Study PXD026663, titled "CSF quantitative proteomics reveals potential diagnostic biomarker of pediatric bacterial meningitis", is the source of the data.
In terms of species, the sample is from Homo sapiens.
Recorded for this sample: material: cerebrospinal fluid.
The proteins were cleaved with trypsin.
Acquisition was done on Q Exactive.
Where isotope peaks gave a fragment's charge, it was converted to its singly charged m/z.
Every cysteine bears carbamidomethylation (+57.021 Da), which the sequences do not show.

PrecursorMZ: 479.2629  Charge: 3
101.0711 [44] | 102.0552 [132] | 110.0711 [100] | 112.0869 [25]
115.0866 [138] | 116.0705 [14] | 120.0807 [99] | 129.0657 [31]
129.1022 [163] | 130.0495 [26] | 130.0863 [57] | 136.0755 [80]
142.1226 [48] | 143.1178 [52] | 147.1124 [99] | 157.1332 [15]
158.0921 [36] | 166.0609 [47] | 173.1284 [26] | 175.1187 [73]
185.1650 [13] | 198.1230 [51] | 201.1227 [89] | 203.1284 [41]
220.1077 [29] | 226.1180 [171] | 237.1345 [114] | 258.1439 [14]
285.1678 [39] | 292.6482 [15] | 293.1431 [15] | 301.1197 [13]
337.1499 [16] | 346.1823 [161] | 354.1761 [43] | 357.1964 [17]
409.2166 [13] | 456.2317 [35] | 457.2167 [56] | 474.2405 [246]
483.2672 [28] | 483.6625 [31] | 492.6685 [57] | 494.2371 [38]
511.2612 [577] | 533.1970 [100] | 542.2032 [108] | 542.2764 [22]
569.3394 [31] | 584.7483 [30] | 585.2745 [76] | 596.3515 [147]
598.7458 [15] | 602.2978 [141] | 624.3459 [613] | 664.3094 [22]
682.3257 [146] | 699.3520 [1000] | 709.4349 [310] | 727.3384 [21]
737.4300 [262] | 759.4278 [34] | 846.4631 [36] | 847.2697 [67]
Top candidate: RAGPELLPQQGGGR - almost certain, 99%
Formula: C60H102N22O19
Calculated mass: 1434.7692 Da
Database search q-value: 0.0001
Protein's organism: Homo sapiens
Measured neutral mass: 1434.767 Da
Residues whose order the peaks leave open: R1-G3, P4-E5
Peak annotations: 101.0711 [imm Q]; 102.0552 [imm E]; 112.0869 [imm R-NH3]; 129.0657 [int AG]; 158.0921 [y1-NH3]; 175.1187 [y1]; 198.1230 [int PQ-CO]; 226.1180 [int PQ]; 285.1678 [b3]; 293.1431 [y6-NH3++]; 346.1823 [y4]; 354.1761 [int PQQ]; 457.2167 [y5-NH3]; 474.2405 [y5]; 483.2672 [a5]; 494.2371 [b5-NH3]; 511.2612 [b5]; 585.2745 [y6-NH3]; 596.3515 [a6]; 602.2978 [y6]; 624.3459 [b6]; 682.3257 [y7-NH3]; 699.3520 [y7]; 709.4349 [a7]; 737.4300 [b7]